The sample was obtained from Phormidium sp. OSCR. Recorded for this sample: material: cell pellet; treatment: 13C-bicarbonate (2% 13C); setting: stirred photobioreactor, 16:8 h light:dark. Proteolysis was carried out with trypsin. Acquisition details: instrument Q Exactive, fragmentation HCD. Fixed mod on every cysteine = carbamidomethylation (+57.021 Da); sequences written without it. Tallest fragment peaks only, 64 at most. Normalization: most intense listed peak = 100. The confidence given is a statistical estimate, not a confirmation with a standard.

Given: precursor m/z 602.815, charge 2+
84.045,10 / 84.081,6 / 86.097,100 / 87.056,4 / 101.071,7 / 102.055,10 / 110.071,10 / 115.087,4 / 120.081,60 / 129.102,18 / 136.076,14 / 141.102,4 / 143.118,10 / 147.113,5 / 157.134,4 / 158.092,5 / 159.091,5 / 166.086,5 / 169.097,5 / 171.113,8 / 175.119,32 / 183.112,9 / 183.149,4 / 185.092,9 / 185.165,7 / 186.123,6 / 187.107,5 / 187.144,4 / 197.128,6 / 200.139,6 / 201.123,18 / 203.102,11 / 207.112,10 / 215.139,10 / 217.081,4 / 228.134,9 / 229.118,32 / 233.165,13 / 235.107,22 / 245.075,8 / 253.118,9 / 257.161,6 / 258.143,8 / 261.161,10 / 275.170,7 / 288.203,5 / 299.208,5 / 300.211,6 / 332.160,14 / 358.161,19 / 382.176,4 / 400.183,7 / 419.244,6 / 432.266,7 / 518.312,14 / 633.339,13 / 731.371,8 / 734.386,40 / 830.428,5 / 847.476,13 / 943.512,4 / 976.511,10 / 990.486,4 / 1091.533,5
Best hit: LDEITDVMLR - confident
Chemical formula: C51H89N13O18S
Calculated mass: 1203.6169 Da
Cleavages seen: 9 of 9
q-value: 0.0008
Order taken from the database: none
Fragment assignments:
84.045,10 Imm-E-H2O / 84.081,6 ? / 86.097,100 Imm-L/I / 87.056,4 ? / 101.071,7 ? / 102.055,10 Imm-E / 110.071,10 ? / 115.087,4 ? / 120.081,60 ? / 129.102,18 ? / 136.076,14 ? / 141.102,4 ? / 143.118,10 ? / 147.113,5 ? / 157.134,4 ? / 158.092,5 y1-NH3 / 159.091,5 ? / 166.086,5 ? / 169.097,5 ? / 171.113,8 ? / 175.119,32 y1 / 183.112,9 ? / 183.149,4 ? / 185.092,9 ? / 185.165,7 ? / 186.123,6 ? / 187.107,5 ? / 187.144,4 int(IT-CO) / 197.128,6 int(IT-H2O) / 200.139,6 ? / 201.123,18 a2 / 203.102,11 ? / 207.112,10 ? / 215.139,10 int(IT) / 217.081,4 int(TD) / 228.134,9 ? / 229.118,32 b2 / 233.165,13 ? / 235.107,22 ? / 245.075,8 int(DE) / 253.118,9 ? / 257.161,6 ? / 258.143,8 ? / 261.161,10 ? / 275.170,7 ? / 288.203,5 y2 / 299.208,5 ? / 300.211,6 ? / 332.160,14 ? / 358.161,19 b3 / 382.176,4 ? / 400.183,7 ? / 419.244,6 y3 / 432.266,7 ? / 518.312,14 y4 / 633.339,13 y5 / 731.371,8 ? / 734.386,40 y6 / 830.428,5 ? / 847.476,13 y7 / 943.512,4 ? / 976.511,10 y8 / 990.486,4 ? / 1091.533,5 y9